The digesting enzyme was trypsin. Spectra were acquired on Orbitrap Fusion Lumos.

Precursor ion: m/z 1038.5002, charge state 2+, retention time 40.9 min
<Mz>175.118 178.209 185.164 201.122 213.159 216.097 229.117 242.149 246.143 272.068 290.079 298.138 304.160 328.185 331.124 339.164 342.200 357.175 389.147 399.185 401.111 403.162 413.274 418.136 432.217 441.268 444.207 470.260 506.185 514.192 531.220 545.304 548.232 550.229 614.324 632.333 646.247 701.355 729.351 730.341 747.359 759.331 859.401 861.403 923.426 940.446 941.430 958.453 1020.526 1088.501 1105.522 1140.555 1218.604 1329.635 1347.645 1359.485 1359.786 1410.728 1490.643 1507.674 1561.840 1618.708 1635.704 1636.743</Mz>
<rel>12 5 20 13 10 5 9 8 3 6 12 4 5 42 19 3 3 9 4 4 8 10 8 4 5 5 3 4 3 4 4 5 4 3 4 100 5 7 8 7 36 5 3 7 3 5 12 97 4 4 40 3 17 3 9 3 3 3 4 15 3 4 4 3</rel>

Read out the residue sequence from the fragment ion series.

The uncharged mass of the precursor at m/z 1038.5002 (2+) is 2074.986 Da.

y series, reading in from the C-terminus, initial value water plus a proton (19.018):
y1 175.118: +156.100 = R
y2 304.160: +129.042 = E
y3 432.217: +128.057 = Q
y4 545.304: +113.087 = L/I
y5 632.333: +87.029 = S
y6 747.359: +115.026 = a gap consistent with D
y7 861.403: +114.044 = N
y8 958.453: +97.050 = P
y9 1105.522: +147.069 = F
y10 1218.604: +113.082 = L/I
y11 1347.645: +129.041 = E
y12 1507.674: +160.029 = C(+57.02)
From: last y ion; to: whole peptide (MH+); difference: 568.32 = a gap, not read here

b series, N-terminal residue first, counted from a proton (1.007):
b2 213.159: +212.152 = possibly L/I + V
b3 328.185: +115.026 = D
b4 441.268: +113.083 = L/I
b6 729.351: +288.083 = possibly C(+57.02) + Q
b? 1329.635: +600.284 = a gap, not read here

From b 441.268, y 1507.674 and the neutral mass: 128.06 = Q

From these steps alone: {212.152}DLQC[Carbamidomethyl]ELFPN{115.026}SLQER. Leu and Ile weigh the same, so both are written L.

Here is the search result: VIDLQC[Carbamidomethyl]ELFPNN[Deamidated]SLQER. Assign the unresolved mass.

212.152: VI, 212.152 by calculation
115.026: N[Deamidated], 115.027 by calculation
Its calculated mass is 2074.999 Da, and the precursor gives 2074.986.

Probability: 85%
Alternatives: VIDLQC[Carbamidomethyl]ELFPN[Deamidated]NSLQER, 15%
Assigned peaks for the first candidate:
m/z 632.333: y5
m/z 958.453: y8
m/z 328.185: b3
m/z 1105.522: y9
m/z 747.359: y6
m/z 185.164: a2
m/z 1218.604: y10
m/z 1507.674: y12
m/z 201.122: int(SL)
m/z 175.118: y1
m/z 290.079: int(C[Carbamidomethyl]E)
m/z 941.430: y8-NH3
m/z 403.162: int(C[Carbamidomethyl]EL)
m/z 213.159: b2
m/z 357.175: int(DLQ)
m/z 1347.645: y11
m/z 229.117: int(ID)
m/z 242.149: int(LQ)
m/z 413.274: a4
m/z 729.351: b6
m/z 861.403: y7
m/z 272.068: int(C[Carbamidomethyl]E-H2O)
m/z 432.217: y3
m/z 940.446: y8-H2O
m/z 545.304: y4
m/z 441.268: b4
m/z 304.160: y2
m/z 614.324: y5-H2O
m/z 418.136: int(QC[Carbamidomethyl]E)
m/z 1088.501: y9-NH3
m/z 531.220: int(LQC[Carbamidomethyl]E)
m/z 1490.643: y12-NH3
m/z 1618.708: y13-NH3
m/z 470.260: int(IDLQ)
m/z 923.426: y15-H2O(2+)
m/z 550.229: int(C[Carbamidomethyl]ELF)
m/z 1329.635: b11
m/z 342.200: int(IDL)
m/z 444.207: int(N[Deamidated]SLQ)